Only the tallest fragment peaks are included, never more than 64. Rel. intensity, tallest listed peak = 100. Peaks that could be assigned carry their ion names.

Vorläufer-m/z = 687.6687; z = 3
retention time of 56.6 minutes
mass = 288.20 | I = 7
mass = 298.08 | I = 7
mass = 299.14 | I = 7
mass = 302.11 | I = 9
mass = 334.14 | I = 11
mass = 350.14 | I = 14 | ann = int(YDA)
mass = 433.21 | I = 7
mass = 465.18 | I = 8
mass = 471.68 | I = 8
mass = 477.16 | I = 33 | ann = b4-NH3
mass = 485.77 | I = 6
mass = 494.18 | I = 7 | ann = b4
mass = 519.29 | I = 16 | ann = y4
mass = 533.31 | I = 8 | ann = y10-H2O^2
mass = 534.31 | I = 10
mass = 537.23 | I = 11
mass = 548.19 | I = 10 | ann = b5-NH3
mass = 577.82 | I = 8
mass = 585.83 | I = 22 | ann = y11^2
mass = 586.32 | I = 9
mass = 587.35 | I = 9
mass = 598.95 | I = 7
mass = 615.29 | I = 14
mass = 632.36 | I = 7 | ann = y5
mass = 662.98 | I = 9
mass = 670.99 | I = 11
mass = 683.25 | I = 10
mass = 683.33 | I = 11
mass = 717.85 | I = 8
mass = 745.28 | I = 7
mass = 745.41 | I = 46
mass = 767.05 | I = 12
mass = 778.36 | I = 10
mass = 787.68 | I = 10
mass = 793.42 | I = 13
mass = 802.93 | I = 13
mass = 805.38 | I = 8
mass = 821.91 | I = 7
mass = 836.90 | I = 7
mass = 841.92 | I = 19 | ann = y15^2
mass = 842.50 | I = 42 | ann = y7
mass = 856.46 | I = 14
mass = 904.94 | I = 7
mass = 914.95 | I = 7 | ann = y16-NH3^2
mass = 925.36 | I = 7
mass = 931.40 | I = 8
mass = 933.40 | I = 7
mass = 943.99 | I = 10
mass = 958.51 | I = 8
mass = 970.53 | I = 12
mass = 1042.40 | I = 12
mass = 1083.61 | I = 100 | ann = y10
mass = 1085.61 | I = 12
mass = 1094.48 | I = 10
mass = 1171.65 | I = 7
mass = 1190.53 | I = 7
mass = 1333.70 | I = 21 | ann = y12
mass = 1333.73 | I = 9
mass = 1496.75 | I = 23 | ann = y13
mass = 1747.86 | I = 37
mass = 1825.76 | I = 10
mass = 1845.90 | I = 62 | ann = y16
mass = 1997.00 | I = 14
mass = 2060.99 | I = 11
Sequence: TNYDAYYSPGSPLLDTRK
How sure: very high
Formula: C92H137N23O31
Calculated monoisotopic mass: 2059.9851 Da
Intensity explained: 43%
Source protein: Vitamin B12 transporter BtuB (btuB, P06129)
Residues: 247-264
Species: Escherichia coli
Observed mass: 2059.984 Da
Stretches of unproven order: T1-N2, P9-S11, P12-L13, D15-K18

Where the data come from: Organism: Escherichia coli. Sample details: run type: fraction series; extract: tryptic digest, SCX StageTip fractionation; fraction: SCX fraction 1. Protein digestion was performed with trypsin. Instrument of acquisition: timsTOF Pro.